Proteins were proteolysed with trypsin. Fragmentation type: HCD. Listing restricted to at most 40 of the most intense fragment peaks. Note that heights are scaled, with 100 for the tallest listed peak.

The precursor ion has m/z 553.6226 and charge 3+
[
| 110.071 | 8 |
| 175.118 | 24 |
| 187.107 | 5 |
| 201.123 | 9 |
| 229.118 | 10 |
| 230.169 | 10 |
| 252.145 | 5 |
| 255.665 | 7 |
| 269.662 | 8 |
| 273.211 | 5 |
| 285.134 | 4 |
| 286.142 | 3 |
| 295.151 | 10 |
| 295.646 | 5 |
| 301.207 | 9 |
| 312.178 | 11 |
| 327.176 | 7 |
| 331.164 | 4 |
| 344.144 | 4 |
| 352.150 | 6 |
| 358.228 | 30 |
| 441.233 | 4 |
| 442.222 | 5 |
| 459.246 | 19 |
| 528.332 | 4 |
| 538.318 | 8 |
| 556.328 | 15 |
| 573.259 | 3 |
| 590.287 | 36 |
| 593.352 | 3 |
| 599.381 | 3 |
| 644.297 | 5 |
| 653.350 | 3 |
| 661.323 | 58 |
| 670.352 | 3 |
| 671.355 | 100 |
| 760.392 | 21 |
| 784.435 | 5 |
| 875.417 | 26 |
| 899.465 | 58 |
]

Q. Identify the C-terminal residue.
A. R, that is, arginine.

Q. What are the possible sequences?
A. [TMT6plex]-AGPTDLDVAMFHR (99%)

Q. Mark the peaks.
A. {"110.07": "H immonium", "175.12": "y1", "201.12": "int DL-CO", "229.12": "int DL", "230.17": "cleaved tag", "273.21": "a1", "285.13": "int FH", "286.14": "int DVA", "295.15": "y2-NH3", "295.65": "y4(2+)", "301.21": "b1", "312.18": "y2", "331.16": "y5(2+)", "344.14": "int DLD", "358.23": "b2", "441.23": "y3-H2O", "442.22": "y3-NH3", "459.25": "y3", "528.33": "a4", "538.32": "b4-H2O", "556.33": "b4", "573.26": "y4-NH3", "590.29": "y4", "644.30": "y5-NH3", "653.35": "b5-H2O", "661.32": "y5", "671.36": "b5", "760.39": "y6", "784.44": "b6", "875.42": "y7", "899.47": "b7"}